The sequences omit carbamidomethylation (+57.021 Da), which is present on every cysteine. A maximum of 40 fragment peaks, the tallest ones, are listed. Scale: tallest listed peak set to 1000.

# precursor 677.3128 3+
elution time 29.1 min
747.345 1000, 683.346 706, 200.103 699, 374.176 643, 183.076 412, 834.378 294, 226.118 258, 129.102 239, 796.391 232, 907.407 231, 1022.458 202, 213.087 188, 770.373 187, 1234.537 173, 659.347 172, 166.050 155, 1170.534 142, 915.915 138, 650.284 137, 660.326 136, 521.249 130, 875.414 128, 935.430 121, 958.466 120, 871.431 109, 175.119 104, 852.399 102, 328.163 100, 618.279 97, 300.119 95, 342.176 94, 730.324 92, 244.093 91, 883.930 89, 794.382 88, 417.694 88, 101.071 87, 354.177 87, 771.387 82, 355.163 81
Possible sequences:
- AQQDKPQPDSTSPEQM[+15.9949]AR [secure]
Formula: C81H132N26O33S; Mass error: -0.3 ppm; Explained intensity: 81%; Backbone bonds with an ion: 12 of 17; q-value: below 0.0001; Source protein: PGC-1 and ERR-induced regulator in muscle protein 1 (Perm1, Q149B8); Protein positions: 227-244; Organism: Mus musculus; Measured neutral mass: 2028.917 Da
Peak labels: [(175.119, "y1"), (521.249, "y4"), (650.284, "y5"), (747.345, "y6"), (374.176, "y6(2+)"), (834.378, "y7"), (417.694, "y7(2+)"), (935.430, "y8"), (1022.458, "y9"), (1234.537, "y11"), (730.324, "y13(2+)"), (794.382, "y14(2+)"), (915.915, "y16(2+)"), (200.103, "b2"), (328.163, "b3"), (796.391, "b7"), (683.346, "y6-64"), (342.176, "y6-64(2+)"), (871.431, "y8-64"), (1170.534, "y11-64"), (907.407, "y16-17(2+)"), (183.076, "b2-17"), (213.087, "internal PD"), (226.118, "internal PQ"), (244.093, "internal QD"), (300.119, "internal PDS"), (355.163, "internal PEQ"), (101.071, "Q immonium")]

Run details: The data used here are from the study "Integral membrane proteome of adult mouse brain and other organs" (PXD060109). In terms of species, the sample is from Mus musculus. Sample details: genotype: wild type; material: heart; extract: integral membrane fraction (carbonate-extracted); time: adult. Protein cleavage by trypsin.